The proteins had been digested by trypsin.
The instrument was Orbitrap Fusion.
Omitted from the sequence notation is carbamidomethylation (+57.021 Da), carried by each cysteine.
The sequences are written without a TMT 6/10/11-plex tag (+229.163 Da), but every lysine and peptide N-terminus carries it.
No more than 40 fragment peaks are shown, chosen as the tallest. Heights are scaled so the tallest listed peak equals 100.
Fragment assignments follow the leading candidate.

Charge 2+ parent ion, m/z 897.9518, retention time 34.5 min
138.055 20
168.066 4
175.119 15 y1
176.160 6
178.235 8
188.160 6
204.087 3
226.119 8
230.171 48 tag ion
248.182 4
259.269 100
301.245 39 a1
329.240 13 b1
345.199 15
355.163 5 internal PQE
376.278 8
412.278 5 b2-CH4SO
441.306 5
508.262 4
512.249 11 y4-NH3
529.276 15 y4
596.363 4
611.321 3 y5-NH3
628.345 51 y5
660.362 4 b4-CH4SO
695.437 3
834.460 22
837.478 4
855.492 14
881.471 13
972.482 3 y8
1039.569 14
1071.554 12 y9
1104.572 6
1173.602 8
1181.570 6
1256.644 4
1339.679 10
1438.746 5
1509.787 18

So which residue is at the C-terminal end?
R, arginine.

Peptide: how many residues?
13 residues long.

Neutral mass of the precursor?
1793.889 Da, calculated as (m/z − 1.00728) × 2.

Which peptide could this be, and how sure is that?
* VM(ox)M(ox)TVQTDVPQER, high

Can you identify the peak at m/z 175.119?
What appears at m/z 175.119 is y1, namely the last residue (R), charge 1+.